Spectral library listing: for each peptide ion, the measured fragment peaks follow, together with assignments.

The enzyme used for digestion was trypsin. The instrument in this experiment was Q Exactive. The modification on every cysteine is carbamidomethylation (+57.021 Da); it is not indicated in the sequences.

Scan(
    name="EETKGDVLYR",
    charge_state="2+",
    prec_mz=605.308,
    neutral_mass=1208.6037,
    peaks=[
    (84.045,2,"immonium E-H2O"),
    (84.081,18,"immonium K-NH3"),
    (86.097,10,"immonium L/I"),
    (101.072,2),
    (102.055,3,"a1"),
    (110.072,9),
    (112.087,3,"immonium R-NH3"),
    (119.147,3),
    (120.081,2),
    (129.102,49),
    (130.086,2),
    (130.887,3),
    (133.043,6),
    (136.076,5,"immonium Y"),
    (151.356,4),
    (158.092,8,"y1-NH3"),
    (159.113,5),
    (175.119,66,"y1"),
    (178.065,11),
    (188.086,2),
    (204.306,2),
    (212.139,2,"int. TK-H2O"),
    (213.087,4),
    (229.456,4),
    (230.150,8,"int. TK"),
    (231.097,6,"a2"),
    (241.082,5,"b2-H2O"),
    (255.145,10),
    (259.093,2,"b2"),
    (260.711,3),
    (269.106,4),
    (272.070,5),
    (289.097,39),
    (300.167,13),
    (317.192,3),
    (319.739,4),
    (319.760,4),
    (321.156,3,"y2-NH3"),
    (342.126,4,"b3-H2O"),
    (343.107,4),
    (360.134,54),
    (388.437,5),
    (396.706,3),
    (431.170,17),
    (451.265,4,"y3"),
    (476.264,13,"y8^2"),
    (514.273,8),
    (541.347,7),
    (541.476,3),
    (550.336,25,"y4"),
    (570.243,4),
    (571.230,13),
    (587.273,8),
    (588.257,53),
    (596.305,5,"p-H2O^2"),
    (633.792,4),
    (665.362,5,"y5"),
    (719.836,5),
    (722.385,100,"y6"),
    (731.415,7),
    (850.478,33,"y7"),
    (951.527,12,"y8"),
    (1022.536,5),
    (1153.028,5)
]
)
Est. probability: 99%

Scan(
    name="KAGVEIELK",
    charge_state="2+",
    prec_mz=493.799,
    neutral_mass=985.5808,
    peaks=[
    (101.071,3),
    (101.108,3,"a1"),
    (102.056,11,"immonium E"),
    (104.053,7),
    (110.072,2),
    (112.111,3),
    (120.081,5),
    (129.102,100,"y1-H2O"),
    (130.087,30,"y1-NH3"),
    (131.081,4),
    (136.075,3),
    (141.102,2),
    (141.657,2),
    (145.098,10),
    (147.113,32,"y1"),
    (155.118,9),
    (157.098,10,"int. GV"),
    (159.077,3),
    (173.092,3),
    (173.128,3),
    (182.129,2,"b2-H2O"),
    (183.114,6,"b2-NH3"),
    (197.128,2),
    (200.139,2,"b2"),
    (201.124,2),
    (202.083,2),
    (207.111,1),
    (215.139,2,"int. EI-CO"),
    (225.124,3,"int. EI-H2O"),
    (228.134,8,"int. AGV"),
    (242.187,3,"y2-H2O"),
    (243.134,6,"int. EI"),
    (260.197,21,"y2"),
    (270.227,2),
    (275.209,2),
    (286.141,13,"int. GVE"),
    (310.177,3),
    (319.951,2),
    (338.353,2),
    (339.204,2,"b4-NH3"),
    (357.178,8,"int. AGVE"),
    (369.389,2),
    (371.229,10,"y3-H2O"),
    (372.179,3,"int. EIE"),
    (389.244,8,"y3"),
    (399.224,2,"int. GVEI"),
    (442.267,3),
    (470.260,4),
    (485.277,8,"b5"),
    (502.327,8,"y4"),
    (511.285,2),
    (528.267,7),
    (598.354,3,"b6"),
    (599.306,3),
    (613.348,2,"y5-H2O"),
    (631.362,4,"y5"),
    (727.394,8,"b7"),
    (787.453,12,"y7"),
    (808.991,3),
    (816.489,3),
    (854.378,3),
    (858.493,26,"y8")
]
)
Est. probability: 99%

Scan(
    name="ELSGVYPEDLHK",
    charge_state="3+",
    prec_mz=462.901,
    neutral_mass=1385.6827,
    peaks=[
    (101.070,4),
    (102.055,6,"a1"),
    (110.071,24,"immonium H"),
    (117.066,2,"int. SG-CO"),
    (119.049,4),
    (120.081,36),
    (129.065,5),
    (129.102,18,"y1-H2O"),
    (130.086,7,"y1-NH3"),
    (136.075,100,"immonium Y"),
    (141.065,3),
    (145.060,6,"int. SG"),
    (147.113,11,"y1"),
    (156.076,6),
    (162.102,3),
    (185.164,3),
    (190.096,2),
    (197.128,33),
    (199.107,5,"int. PE-CO"),
    (215.139,25,"a2"),
    (219.149,18),
    (225.123,9,"b2-H2O"),
    (227.101,2,"int. PE"),
    (233.164,4),
    (235.144,4),
    (240.097,2),
    (243.133,4,"b2"),
    (244.128,16,"int. SGV"),
    (247.144,5),
    (251.105,4),
    (251.149,6,"int. LH"),
    (266.161,12,"y2-H2O"),
    (284.172,19,"y2"),
    (294.144,5),
    (310.174,7),
    (312.154,5,"b3-H2O"),
    (323.169,2),
    (342.129,10,"int. PED"),
    (351.166,6),
    (359.026,4),
    (360.685,5,"y6-H2O^2"),
    (369.176,4,"b4-H2O"),
    (371.190,7),
    (397.254,7,"y3"),
    (420.221,4),
    (421.206,4),
    (427.222,3),
    (455.212,5,"int. PEDL"),
    (495.219,4,"int. EDLH"),
    (512.281,7,"y4"),
    (549.266,2),
    (564.276,8,"y10-NH3^2"),
    (567.276,8),
    (574.257,2),
    (592.269,9,"int. PEDLH"),
    (610.282,6),
    (623.310,4,"y5-H2O"),
    (641.321,7,"y5"),
    (680.357,13),
    (696.361,2),
    (720.366,3,"y6-H2O"),
    (738.377,72,"y6"),
    (827.422,7),
    (901.433,13,"y7")
]
)
Est. probability: 99%

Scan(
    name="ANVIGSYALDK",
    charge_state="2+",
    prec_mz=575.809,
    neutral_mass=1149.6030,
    peaks=[
    (101.107,2,"immonium K"),
    (110.071,11),
    (120.080,14),
    (129.102,20,"y1-H2O"),
    (130.086,12,"y1-NH3"),
    (132.076,7),
    (136.075,31,"immonium Y"),
    (141.065,16),
    (141.102,2),
    (147.112,19,"y1"),
    (155.118,2),
    (157.133,7),
    (159.076,3),
    (159.091,6),
    (169.060,21,"b2-NH3"),
    (169.096,2),
    (171.075,3),
    (171.113,3,"int. IG"),
    (173.128,31),
    (175.119,12),
    (185.165,4),
    (186.087,100,"b2"),
    (186.123,6),
    (201.122,7),
    (213.087,2),
    (223.107,2,"int. SY-CO"),
    (226.118,4),
    (235.106,2,"int. YA"),
    (240.134,14,"int. IGS-H2O"),
    (243.108,2),
    (248.160,3),
    (251.101,2,"int. SY"),
    (257.161,3,"a3"),
    (258.143,3,"int. IGS"),
    (262.139,17,"y2"),
    (285.155,19,"b3"),
    (288.202,26),
    (290.112,11,"int. GSY-H2O"),
    (308.123,5,"int. GSY"),
    (315.176,9),
    (329.182,2),
    (333.192,3),
    (351.163,2),
    (353.217,10),
    (369.249,11),
    (375.220,13,"y3"),
    (379.159,10,"int. GSYA"),
    (442.365,4),
    (442.427,4),
    (446.259,8,"y4"),
    (474.230,3),
    (483.246,2),
    (500.283,4),
    (516.256,17),
    (609.323,3,"y5"),
    (663.341,2),
    (704.740,2),
    (734.380,5),
    (740.464,2),
    (753.379,36,"y7"),
    (814.366,8),
    (849.406,3),
    (866.457,15,"y8"),
    (867.448,3)
]
)
Est. probability: 99%